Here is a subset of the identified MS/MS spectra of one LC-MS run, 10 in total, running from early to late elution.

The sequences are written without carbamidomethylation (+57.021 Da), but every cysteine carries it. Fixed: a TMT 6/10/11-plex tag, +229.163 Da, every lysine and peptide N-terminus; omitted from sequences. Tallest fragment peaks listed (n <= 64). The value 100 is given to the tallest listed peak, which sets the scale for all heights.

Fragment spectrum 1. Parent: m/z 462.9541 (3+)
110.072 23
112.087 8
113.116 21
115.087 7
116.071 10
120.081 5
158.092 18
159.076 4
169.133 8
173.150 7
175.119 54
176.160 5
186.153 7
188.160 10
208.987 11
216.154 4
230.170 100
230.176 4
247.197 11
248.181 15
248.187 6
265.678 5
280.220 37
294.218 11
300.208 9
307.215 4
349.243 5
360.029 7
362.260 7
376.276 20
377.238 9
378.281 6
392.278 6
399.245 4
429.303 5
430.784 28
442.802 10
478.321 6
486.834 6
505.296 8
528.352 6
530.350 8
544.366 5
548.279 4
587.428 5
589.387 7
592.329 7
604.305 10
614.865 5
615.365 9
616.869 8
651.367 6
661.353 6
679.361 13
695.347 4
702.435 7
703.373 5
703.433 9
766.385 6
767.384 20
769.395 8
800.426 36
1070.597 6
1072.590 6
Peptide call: KPVTAQER (99%)
Modifications: only the fixed ones | Chemical formula: C55[13C]8H109N15[15N]2O17 | Protein match: Mitogen-activated protein kinase 7 (MAPK7, Q13164)
Ion assignments:
110.072 23 ?
112.087 8 immonium R-NH3
113.116 21 ?
115.087 7 ?
116.071 10 ?
120.081 5 ?
158.092 18 y1-NH3
159.076 4 ?
169.133 8 ?
173.150 7 ?
175.119 54 y1
176.160 5 ?
186.153 7 ?
188.160 10 ?
208.987 11 ?
216.154 4 ?
230.170 100 tag ion
230.176 4 ?
247.197 11 ?
248.181 15 ?
248.187 6 ?
265.678 5 ?
280.220 37 ?
294.218 11 b1 2+
300.208 9 ?
307.215 4 ?
349.243 5 ?
360.029 7 ?
362.260 7 ?
376.276 20 ?
377.238 9 ?
378.281 6 ?
392.278 6 b3 2+
399.245 4 ?
429.303 5 ?
430.784 28 ?
442.802 10 b4 2+
478.321 6 b5 2+
486.834 6 ?
505.296 8 ?
528.352 6 ?
530.350 8 ?
544.366 5 ?
548.279 4 ?
587.428 5 b1
589.387 7 ?
592.329 7 ?
604.305 10 y5
614.865 5 ?
615.365 9 ?
616.869 8 ?
651.367 6 ?
661.353 6 ?
679.361 13 ?
695.347 4 ?
702.435 7 ?
703.373 5 y6
703.433 9 ?
766.385 6 ?
767.384 20 ?
769.395 8 ?
800.426 36 y7
1070.597 6 ?
1072.590 6 ?

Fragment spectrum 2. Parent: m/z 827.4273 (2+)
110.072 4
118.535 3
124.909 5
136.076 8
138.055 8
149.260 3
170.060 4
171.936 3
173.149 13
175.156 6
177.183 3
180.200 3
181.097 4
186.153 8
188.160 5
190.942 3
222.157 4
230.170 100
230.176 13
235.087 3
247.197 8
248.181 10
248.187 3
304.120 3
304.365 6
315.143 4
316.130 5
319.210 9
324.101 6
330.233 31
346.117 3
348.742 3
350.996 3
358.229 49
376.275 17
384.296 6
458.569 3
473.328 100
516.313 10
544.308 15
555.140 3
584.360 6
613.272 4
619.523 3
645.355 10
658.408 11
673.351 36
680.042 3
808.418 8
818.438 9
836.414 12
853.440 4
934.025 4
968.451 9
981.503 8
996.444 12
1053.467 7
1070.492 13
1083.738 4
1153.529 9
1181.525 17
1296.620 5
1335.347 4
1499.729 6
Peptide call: QWEYCGQPK (99%)
Modifications: only the fixed ones | Chemical formula: C69[13C]8H114N16[15N]2O20S | Protein match: Peptidyl-tRNA hydrolase 2, mitochondrial (PTRH2, Q9Y3E5)
Ion assignments:
110.072 4 ?
118.535 3 ?
124.909 5 ?
136.076 8 immonium Y
138.055 8 ?
149.260 3 ?
170.060 4 ?
171.936 3 ?
173.149 13 ?
175.156 6 ?
177.183 3 ?
180.200 3 ?
181.097 4 ?
186.153 8 ?
188.160 5 ?
190.942 3 ?
222.157 4 ?
230.170 100 tag ion
230.176 13 ?
235.087 3 ?
247.197 8 ?
248.181 10 ?
248.187 3 ?
304.120 3 ?
304.365 6 ?
315.143 4 ?
316.130 5 internal WE
319.210 9 ?
324.101 6 internal YC
330.233 31 a1
346.117 3 internal CGQ
348.742 3 ?
350.996 3 ?
358.229 49 b1
376.275 17 y1
384.296 6 ?
458.569 3 ?
473.328 100 y2
516.313 10 a2
544.308 15 b2
555.140 3 ?
584.360 6 y3-NH3
613.272 4 ?
619.523 3 ?
645.355 10 a3
658.408 11 y4
673.351 36 b3
680.042 3 ?
808.418 8 a4
818.438 9 y5
836.414 12 b4
853.440 4 ?
934.025 4 ?
968.451 9 a5
981.503 8 y6
996.444 12 b5
1053.467 7 b6
1070.492 13 ?
1083.738 4 ?
1153.529 9 a7
1181.525 17 b7
1296.620 5 y8
1335.347 4 ?
1499.729 6 ?

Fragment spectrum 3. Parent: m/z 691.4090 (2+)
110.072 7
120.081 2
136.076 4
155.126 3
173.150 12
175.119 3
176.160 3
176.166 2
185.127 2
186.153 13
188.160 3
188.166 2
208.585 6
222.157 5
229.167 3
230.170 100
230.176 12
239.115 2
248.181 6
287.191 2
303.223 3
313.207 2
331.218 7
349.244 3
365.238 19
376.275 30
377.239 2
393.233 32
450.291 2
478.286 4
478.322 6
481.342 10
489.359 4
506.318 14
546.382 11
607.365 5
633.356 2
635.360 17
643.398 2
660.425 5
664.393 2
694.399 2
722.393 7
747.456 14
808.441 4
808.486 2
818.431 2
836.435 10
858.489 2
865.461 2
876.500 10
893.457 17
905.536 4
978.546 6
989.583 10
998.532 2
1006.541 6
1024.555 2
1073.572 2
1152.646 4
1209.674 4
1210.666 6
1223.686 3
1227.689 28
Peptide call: YLESNGIK (99%)
Modifications: only the fixed ones | Chemical formula: C57[13C]8H106N12[15N]2O18 | Protein match: Carbamoyl-phosphate synthase [ammonia], mitochondrial (CPS1, P31327)
Ion assignments:
110.072 7 ?
120.081 2 ?
136.076 4 immonium Y
155.126 3 ?
173.150 12 ?
175.119 3 ?
176.160 3 ?
176.166 2 ?
185.127 2 ?
186.153 13 ?
188.160 3 ?
188.166 2 ?
208.585 6 ?
222.157 5 ?
229.167 3 ?
230.170 100 tag ion
230.176 12 ?
239.115 2 ?
248.181 6 ?
287.191 2 ?
303.223 3 ?
313.207 2 ?
331.218 7 ?
349.244 3 ?
365.238 19 a1
376.275 30 y1
377.239 2 ?
393.233 32 b1
450.291 2 ?
478.286 4 ?
478.322 6 a2
481.342 10 ?
489.359 4 y2
506.318 14 b2
546.382 11 y3
607.365 5 a3
633.356 2 ?
635.360 17 b3
643.398 2 y4-NH3
660.425 5 y4
664.393 2 ?
694.399 2 a4
722.393 7 b4
747.456 14 y5
808.441 4 a5
808.486 2 ?
818.431 2 b5-H2O
836.435 10 b5
858.489 2 y6-H2O
865.461 2 a6
876.500 10 y6
893.457 17 b6
905.536 4 ?
978.546 6 a7
989.583 10 y7
998.532 2 ?
1006.541 6 b7
1024.555 2 ?
1073.572 2 ?
1152.646 4 ?
1209.674 4 ?
1210.666 6 ?
1223.686 3 ?
1227.689 28 ?

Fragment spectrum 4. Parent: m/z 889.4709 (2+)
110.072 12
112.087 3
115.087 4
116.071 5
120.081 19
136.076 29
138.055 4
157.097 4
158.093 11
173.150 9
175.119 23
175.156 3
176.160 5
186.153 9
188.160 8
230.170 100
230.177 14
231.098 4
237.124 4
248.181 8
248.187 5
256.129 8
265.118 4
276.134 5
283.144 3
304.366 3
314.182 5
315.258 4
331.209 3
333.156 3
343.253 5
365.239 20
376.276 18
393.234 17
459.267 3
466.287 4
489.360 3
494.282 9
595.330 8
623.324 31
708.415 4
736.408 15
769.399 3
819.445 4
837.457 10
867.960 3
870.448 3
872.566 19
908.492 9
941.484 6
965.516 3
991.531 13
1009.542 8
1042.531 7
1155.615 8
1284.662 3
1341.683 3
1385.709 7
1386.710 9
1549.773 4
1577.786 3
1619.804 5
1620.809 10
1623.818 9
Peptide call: YTEITATYFQGVR (99%)
Modifications: only the fixed ones | Chemical formula: C79[13C]4H125N18[15N]O24 | Protein match: Glycogen debranching enzyme (AGL, P35573)
Ion assignments:
110.072 12 ?
112.087 3 immonium R-NH3
115.087 4 ?
116.071 5 ?
120.081 19 immonium F
136.076 29 immonium Y
138.055 4 ?
157.097 4 internal GV
158.093 11 y1-NH3
173.150 9 ?
175.119 23 y1
175.156 3 ?
176.160 5 ?
186.153 9 ?
188.160 8 ?
230.170 100 tag ion
230.177 14 ?
231.098 4 internal TE
237.124 4 internal TY-CO
248.181 8 ?
248.187 5 ?
256.129 8 ?
265.118 4 internal TY
276.134 5 internal FQ
283.144 3 ?
304.366 3 ?
314.182 5 y3-NH3
315.258 4 ?
331.209 3 y3
333.156 3 internal FQG
343.253 5 ?
365.239 20 a1
376.276 18 ?
393.234 17 b1
459.267 3 y4
466.287 4 a2
489.360 3 ?
494.282 9 b2
595.330 8 a3
623.324 31 b3
708.415 4 a4
736.408 15 b4
769.399 3 y6
819.445 4 b5-H2O
837.457 10 b5
867.960 3 ?
870.448 3 y7
872.566 19 ?
908.492 9 b6
941.484 6 y8
965.516 3 ?
991.531 13 b7-H2O
1009.542 8 b7
1042.531 7 y9
1155.615 8 y10
1284.662 3 y11
1341.683 3 ?
1385.709 7 y12
1386.710 9 y12 isotope
1549.773 4 ?
1577.786 3 ?
1619.804 5 ?
1620.809 10 ?
1623.818 9 ?

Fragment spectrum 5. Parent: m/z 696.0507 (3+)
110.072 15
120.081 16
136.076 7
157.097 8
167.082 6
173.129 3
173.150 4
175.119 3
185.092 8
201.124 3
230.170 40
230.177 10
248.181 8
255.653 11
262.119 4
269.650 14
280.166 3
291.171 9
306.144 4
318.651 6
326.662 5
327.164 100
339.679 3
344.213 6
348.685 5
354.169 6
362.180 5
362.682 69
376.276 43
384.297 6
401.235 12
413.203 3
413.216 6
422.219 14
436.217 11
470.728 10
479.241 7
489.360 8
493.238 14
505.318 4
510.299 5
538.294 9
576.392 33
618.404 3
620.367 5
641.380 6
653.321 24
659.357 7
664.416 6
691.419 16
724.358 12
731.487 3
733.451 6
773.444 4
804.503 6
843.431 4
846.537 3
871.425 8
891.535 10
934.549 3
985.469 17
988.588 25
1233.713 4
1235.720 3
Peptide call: GNHDAFNIPSLDSIK (99%)
Modifications: only the fixed ones | Chemical formula: C87[13C]8H150N22[15N]2O28 | Protein match: Transmembrane protein 62 (TMEM62, Q0P6H9)
Ion assignments:
110.072 15 immonium H
120.081 16 immonium F
136.076 7 ?
157.097 8 internal PS-CO
167.082 6 internal PS-H2O
173.129 3 internal SL-CO
173.150 4 ?
175.119 3 ?
185.092 8 internal PS
201.124 3 internal SL
230.170 40 tag ion
230.177 10 ?
248.181 8 ?
255.653 11 ?
262.119 4 internal FN
269.650 14 b3 2+
280.166 3 ?
291.171 9 ?
306.144 4 ?
318.651 6 b4-NH3 2+
326.662 5 ?
327.164 100 b4 2+
339.679 3 ?
344.213 6 ?
348.685 5 ?
354.169 6 b5-NH3 2+
362.180 5 ?
362.682 69 b5 2+
376.276 43 y1
384.297 6 ?
401.235 12 b2
413.203 3 internal PSLD
413.216 6 ?
422.219 14 ?
436.217 11 b6 2+
470.728 10 ?
479.241 7 ?
489.360 8 y2
493.238 14 b7 2+
505.318 4 ?
510.299 5 a3
538.294 9 b3
576.392 33 y3
618.404 3 ?
620.367 5 ?
641.380 6 ?
653.321 24 b4
659.357 7 ?
664.416 6 ?
691.419 16 y4
724.358 12 b5
731.487 3 ?
733.451 6 ?
773.444 4 ?
804.503 6 y5
843.431 4 a6
846.537 3 ?
871.425 8 b6
891.535 10 y6
934.549 3 ?
985.469 17 b7
988.588 25 y7
1233.713 4 ?
1235.720 3 ?

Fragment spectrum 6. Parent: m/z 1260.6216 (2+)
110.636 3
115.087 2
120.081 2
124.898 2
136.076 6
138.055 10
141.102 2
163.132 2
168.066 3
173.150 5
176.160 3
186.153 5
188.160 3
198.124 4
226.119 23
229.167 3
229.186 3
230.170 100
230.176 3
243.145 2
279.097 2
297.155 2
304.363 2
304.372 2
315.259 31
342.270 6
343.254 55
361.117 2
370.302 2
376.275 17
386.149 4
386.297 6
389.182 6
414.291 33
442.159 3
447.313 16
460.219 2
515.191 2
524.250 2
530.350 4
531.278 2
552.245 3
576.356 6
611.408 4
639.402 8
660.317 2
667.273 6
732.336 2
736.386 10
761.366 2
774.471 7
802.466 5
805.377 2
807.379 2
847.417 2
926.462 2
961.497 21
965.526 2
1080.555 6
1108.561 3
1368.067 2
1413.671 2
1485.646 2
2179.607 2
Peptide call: IAPQYYDMSNFPQCEAK (99%)
Modifications: only the fixed ones | Chemical formula: C107[13C]8H172N24[15N]2O33S2 | Protein match: ATP-dependent RNA helicase DHX15 (DHX15, O43143)
Ion assignments:
110.636 3 ?
115.087 2 ?
120.081 2 immonium F
124.898 2 ?
136.076 6 immonium Y
138.055 10 ?
141.102 2 ?
163.132 2 ?
168.066 3 ?
173.150 5 ?
176.160 3 ?
186.153 5 ?
188.160 3 ?
198.124 4 internal PQ-CO
226.119 23 internal PQ
229.167 3 ?
229.186 3 ?
230.170 100 tag ion
230.176 3 ?
243.145 2 ?
279.097 2 internal YD
297.155 2 internal APQ
304.363 2 ?
304.372 2 ?
315.259 31 a1
342.270 6 ?
343.254 55 b1
361.117 2 internal CEA
370.302 2 ?
376.275 17 y1
386.149 4 internal PQC
386.297 6 a2
389.182 6 internal PQY
414.291 33 b2
442.159 3 internal YYD
447.313 16 y2
460.219 2 internal APQY
515.191 2 internal PQCE
524.250 2 ?
530.350 4 ?
531.278 2 ?
552.245 3 internal PQYY
576.356 6 y3
611.408 4 a4
639.402 8 b4
660.317 2 ?
667.273 6 internal PQYYD
732.336 2 ?
736.386 10 y4
761.366 2 ?
774.471 7 a5
802.466 5 b5
805.377 2 ?
807.379 2 ?
847.417 2 y5-NH3
926.462 2 ?
961.497 21 y6
965.526 2 b6
1080.555 6 b7
1108.561 3 y7
1368.067 2 ?
1413.671 2 ?
1485.646 2 ?
2179.607 2 ?

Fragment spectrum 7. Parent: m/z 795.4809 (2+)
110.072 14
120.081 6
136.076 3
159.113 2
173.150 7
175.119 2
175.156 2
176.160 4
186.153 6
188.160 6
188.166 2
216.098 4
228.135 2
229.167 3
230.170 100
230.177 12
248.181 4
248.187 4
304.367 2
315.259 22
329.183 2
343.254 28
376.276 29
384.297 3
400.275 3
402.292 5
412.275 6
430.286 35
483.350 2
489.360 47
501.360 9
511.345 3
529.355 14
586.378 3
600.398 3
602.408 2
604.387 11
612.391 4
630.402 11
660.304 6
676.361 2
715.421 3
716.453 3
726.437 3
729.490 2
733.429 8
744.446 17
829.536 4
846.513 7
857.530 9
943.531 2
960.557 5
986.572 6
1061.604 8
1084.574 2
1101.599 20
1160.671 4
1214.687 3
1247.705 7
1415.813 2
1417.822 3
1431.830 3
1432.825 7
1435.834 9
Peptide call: LSVTNLEDLK (99%)
Modifications: only the fixed ones | Chemical formula: C65[13C]8H126N14[15N]2O22 | Protein match: Diacylglycerol lipase-beta (DAGLB, Q8NCG7)
Ion assignments:
110.072 14 ?
120.081 6 ?
136.076 3 ?
159.113 2 ?
173.150 7 ?
175.119 2 ?
175.156 2 ?
176.160 4 ?
186.153 6 ?
188.160 6 ?
188.166 2 ?
216.098 4 internal TN
228.135 2 internal NL
229.167 3 ?
230.170 100 tag ion
230.177 12 ?
248.181 4 ?
248.187 4 ?
304.367 2 ?
315.259 22 a1
329.183 2 internal TNL
343.254 28 b1
376.276 29 y1
384.297 3 ?
400.275 3 ?
402.292 5 a2
412.275 6 b2-H2O
430.286 35 b2
483.350 2 ?
489.360 47 y2
501.360 9 a3
511.345 3 b3-H2O
529.355 14 b3
586.378 3 y3-H2O
600.398 3 ?
602.408 2 a4
604.387 11 y3
612.391 4 b4-H2O
630.402 11 b4
660.304 6 ?
676.361 2 ?
715.421 3 y4-H2O
716.453 3 a5
726.437 3 b5-H2O
729.490 2 ?
733.429 8 y4
744.446 17 b5
829.536 4 a6
846.513 7 y5
857.530 9 b6
943.531 2 y6-NH3
960.557 5 y6
986.572 6 b7
1061.604 8 y7
1084.574 2 b8-NH3
1101.599 20 b8
1160.671 4 y8
1214.687 3 b9
1247.705 7 y9
1415.813 2 ?
1417.822 3 ?
1431.830 3 ?
1432.825 7 ?
1435.834 9 ?

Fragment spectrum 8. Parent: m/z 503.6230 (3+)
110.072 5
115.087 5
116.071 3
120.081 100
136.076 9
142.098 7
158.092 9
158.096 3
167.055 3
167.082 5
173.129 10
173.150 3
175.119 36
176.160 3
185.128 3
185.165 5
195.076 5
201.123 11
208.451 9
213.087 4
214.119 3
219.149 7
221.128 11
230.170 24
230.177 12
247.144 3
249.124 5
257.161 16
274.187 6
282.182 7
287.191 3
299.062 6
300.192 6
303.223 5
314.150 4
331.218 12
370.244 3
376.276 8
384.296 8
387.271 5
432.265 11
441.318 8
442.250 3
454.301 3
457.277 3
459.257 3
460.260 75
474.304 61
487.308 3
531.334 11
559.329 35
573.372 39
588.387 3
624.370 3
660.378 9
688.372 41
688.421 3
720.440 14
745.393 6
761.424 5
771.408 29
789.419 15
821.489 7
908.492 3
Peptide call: TEVETFVSLVR (99%)
Modifications: only the fixed ones | Chemical formula: C65[13C]4H114N15[15N]O21 | Protein match: Inositol 1,4,5-trisphosphate-gated calcium channel ITPR3 (ITPR3, Q14573)
Ion assignments:
110.072 5 ?
115.087 5 ?
116.071 3 ?
120.081 100 immonium F
136.076 9 ?
142.098 7 ?
158.092 9 y1-NH3
158.096 3 ?
167.055 3 ?
167.082 5 ?
173.129 10 internal SL-CO
173.150 3 ?
175.119 36 y1
176.160 3 ?
185.128 3 ?
185.165 5 ?
195.076 5 ?
201.123 11 internal SL
208.451 9 ?
213.087 4 ?
214.119 3 ?
219.149 7 internal FV-CO
221.128 11 internal TF-CO
230.170 24 tag ion
230.177 12 ?
247.144 3 internal FV
249.124 5 internal TF
257.161 16 y2-NH3
274.187 6 y2
282.182 7 internal VSL-H2O
287.191 3 y5 2+
299.062 6 ?
300.192 6 internal VSL
303.223 5 a1
314.150 4 ?
331.218 12 b1
370.244 3 y3-NH3
376.276 8 ?
384.296 8 ?
387.271 5 y3
432.265 11 a2
441.318 8 ?
442.250 3 b2-H2O
454.301 3 ?
457.277 3 y4-NH3
459.257 3 ?
460.260 75 b2
474.304 61 y4
487.308 3 ?
531.334 11 a3
559.329 35 b3
573.372 39 y5
588.387 3 ?
624.370 3 ?
660.378 9 a4
688.372 41 b4
688.421 3 ?
720.440 14 y6
745.393 6 ?
761.424 5 a5
771.408 29 b5-H2O
789.419 15 b5
821.489 7 y7
908.492 3 ?

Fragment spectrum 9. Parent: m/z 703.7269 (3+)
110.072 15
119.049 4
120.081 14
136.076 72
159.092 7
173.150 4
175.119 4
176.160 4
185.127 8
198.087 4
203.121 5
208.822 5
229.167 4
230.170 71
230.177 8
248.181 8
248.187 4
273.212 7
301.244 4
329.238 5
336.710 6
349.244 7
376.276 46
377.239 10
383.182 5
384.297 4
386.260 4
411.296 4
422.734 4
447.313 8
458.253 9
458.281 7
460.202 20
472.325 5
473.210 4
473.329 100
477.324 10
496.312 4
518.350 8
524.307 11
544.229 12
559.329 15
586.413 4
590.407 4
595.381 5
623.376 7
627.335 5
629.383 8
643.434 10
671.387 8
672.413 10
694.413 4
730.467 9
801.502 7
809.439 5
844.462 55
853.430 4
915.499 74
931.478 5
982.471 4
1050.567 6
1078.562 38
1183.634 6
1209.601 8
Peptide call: VETIGDAYMVASGLPK (99%)
Modifications: only the fixed ones | Chemical formula: C89[13C]8H159N19[15N]2O28S
Ion assignments:
110.072 15 ?
119.049 4 ?
120.081 14 ?
136.076 72 immonium Y
159.092 7 ?
173.150 4 ?
175.119 4 ?
176.160 4 ?
185.127 8 ?
198.087 4 ?
203.121 5 ?
208.822 5 ?
229.167 4 ?
230.170 71 tag ion
230.177 8 ?
248.181 8 ?
248.187 4 ?
273.212 7 ?
301.244 4 a1
329.238 5 b1
336.710 6 ?
349.244 7 ?
376.276 46 y1
377.239 10 ?
383.182 5 ?
384.297 4 ?
386.260 4 ?
411.296 4 ?
422.734 4 ?
447.313 8 ?
458.253 9 ?
458.281 7 b2
460.202 20 ?
472.325 5 ?
473.210 4 ?
473.329 100 y2
477.324 10 ?
496.312 4 ?
518.350 8 ?
524.307 11 ?
544.229 12 ?
559.329 15 b3
586.413 4 y3
590.407 4 ?
595.381 5 ?
623.376 7 ?
627.335 5 ?
629.383 8 ?
643.434 10 y4
671.387 8 ?
672.413 10 b4
694.413 4 ?
730.467 9 y5
801.502 7 y6
809.439 5 ?
844.462 55 b6
853.430 4 ?
915.499 74 b7
931.478 5 ?
982.471 4 ?
1050.567 6 a8
1078.562 38 b8
1183.634 6 ?
1209.601 8 b9

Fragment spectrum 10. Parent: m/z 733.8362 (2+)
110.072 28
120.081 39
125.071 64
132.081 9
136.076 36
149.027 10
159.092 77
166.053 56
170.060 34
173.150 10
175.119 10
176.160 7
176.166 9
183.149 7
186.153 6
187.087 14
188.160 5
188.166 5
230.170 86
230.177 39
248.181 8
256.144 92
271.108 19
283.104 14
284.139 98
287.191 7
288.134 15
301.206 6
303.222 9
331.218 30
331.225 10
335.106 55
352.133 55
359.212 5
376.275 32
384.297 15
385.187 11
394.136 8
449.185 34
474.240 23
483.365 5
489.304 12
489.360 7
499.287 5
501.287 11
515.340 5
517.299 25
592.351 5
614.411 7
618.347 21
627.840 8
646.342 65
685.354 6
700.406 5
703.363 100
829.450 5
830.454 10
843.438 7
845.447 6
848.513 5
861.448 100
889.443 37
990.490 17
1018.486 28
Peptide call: TWEGWEPWM(ox) (99%)
Modifications: oxidation on M9 | Chemical formula: C67[13C]4H92N13[15N]O18S | Protein match: DNA-dependent protein kinase catalytic subunit (PRKDC, P78527)
Ion assignments:
110.072 28 ?
120.081 39 ?
125.071 64 ?
132.081 9 ?
136.076 36 ?
149.027 10 ?
159.092 77 immonium W
166.053 56 y1
170.060 34 ?
173.150 10 ?
175.119 10 ?
176.160 7 ?
176.166 9 ?
183.149 7 ?
186.153 6 ?
187.087 14 ?
188.160 5 ?
188.166 5 ?
230.170 86 tag ion
230.177 39 ?
248.181 8 ?
256.144 92 ?
271.108 19 ?
283.104 14 ?
284.139 98 ?
287.191 7 ?
288.134 15 y2-CH4SO
301.206 6 ?
303.222 9 a1
331.218 30 b1
331.225 10 ?
335.106 55 ?
352.133 55 y2
359.212 5 ?
376.275 32 ?
384.297 15 ?
385.187 11 y3-CH4SO
394.136 8 ?
449.185 34 y3
474.240 23 ?
483.365 5 ?
489.304 12 a2
489.360 7 ?
499.287 5 b2-H2O
501.287 11 ?
515.340 5 ?
517.299 25 b2
592.351 5 ?
614.411 7 ?
618.347 21 a3
627.840 8 ?
646.342 65 b3
685.354 6 b4-H2O
700.406 5 ?
703.363 100 b4
829.450 5 ?
830.454 10 ?
843.438 7 ?
845.447 6 ?
848.513 5 ?
861.448 100 a5
889.443 37 b5
990.490 17 a6
1018.486 28 b6

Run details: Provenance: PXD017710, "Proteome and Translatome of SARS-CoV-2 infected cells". Source organism: Homo sapiens. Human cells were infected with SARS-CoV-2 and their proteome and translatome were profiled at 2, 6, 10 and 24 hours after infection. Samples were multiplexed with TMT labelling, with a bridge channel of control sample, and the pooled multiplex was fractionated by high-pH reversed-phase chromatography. Methanol/chloroform precipitation, urea lysis, LysC/trypsin digestion, C18 SepPak desalting, TMT labelling, pooling, high-pH reversed-phase fractionation (8 fractions); Q Exactive HF. The sample: run type: fraction series; material: cells; fraction: 5. The peptides result from digestion with trypsin. The fragmentation method was HCD, and the measurements were made on Q Exactive HF.